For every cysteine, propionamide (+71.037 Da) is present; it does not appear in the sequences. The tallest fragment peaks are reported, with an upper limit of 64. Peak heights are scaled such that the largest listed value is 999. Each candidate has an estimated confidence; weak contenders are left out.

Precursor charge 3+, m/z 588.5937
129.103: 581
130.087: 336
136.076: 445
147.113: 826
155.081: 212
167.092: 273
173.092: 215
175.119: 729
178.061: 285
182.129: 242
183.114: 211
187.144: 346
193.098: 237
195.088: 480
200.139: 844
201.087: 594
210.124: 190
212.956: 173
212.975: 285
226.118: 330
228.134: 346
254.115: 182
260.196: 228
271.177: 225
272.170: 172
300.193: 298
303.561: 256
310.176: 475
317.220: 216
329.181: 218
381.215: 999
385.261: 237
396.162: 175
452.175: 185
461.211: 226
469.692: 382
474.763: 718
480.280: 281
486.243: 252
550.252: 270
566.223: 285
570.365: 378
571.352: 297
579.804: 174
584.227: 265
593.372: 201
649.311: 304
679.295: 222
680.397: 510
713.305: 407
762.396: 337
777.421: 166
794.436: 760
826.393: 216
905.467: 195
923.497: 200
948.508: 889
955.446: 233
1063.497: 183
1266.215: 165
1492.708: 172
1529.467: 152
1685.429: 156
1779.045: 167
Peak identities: 175.119 y1 +R; 272.170 y2 +P; 550.252 y4 +M(ox)M; 713.305 y5 +Y; 826.393 y6 +L; 955.446 y7 +E; 195.088 b2 +GH; 469.692 b8^2; 649.311 y5-CH4SO; 762.396 y6-CH4SO; 396.162 b7-H2O^2; 167.092 a2; 136.076 Imm-Y
Candidates, best first: {"GHFDHSQELYM(ox)MPR": 0.50, "GHFDHSQELYMM(ox)PR": 0.50}
From protein: SURF1-like protein (SURF1, A0AAA9TQL6)
Position in protein: 131-144
Species: Bos taurus
Precursor neutral mass: 1762.759 Da

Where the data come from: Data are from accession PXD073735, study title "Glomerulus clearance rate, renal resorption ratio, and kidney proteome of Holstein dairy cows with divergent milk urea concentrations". Derived from Bos taurus. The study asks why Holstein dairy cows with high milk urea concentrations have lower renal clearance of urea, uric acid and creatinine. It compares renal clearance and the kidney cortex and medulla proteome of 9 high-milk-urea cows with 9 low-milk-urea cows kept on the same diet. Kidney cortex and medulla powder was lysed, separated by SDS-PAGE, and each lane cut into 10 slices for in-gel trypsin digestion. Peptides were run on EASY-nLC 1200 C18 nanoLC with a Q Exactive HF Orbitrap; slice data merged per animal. Sample details: strain: German Holstein; material: kidney cortex and medulla; medium: total mixed ration, 15% crude protein. The peptides result from digestion with trypsin. Spectrometer: Q Exactive HF.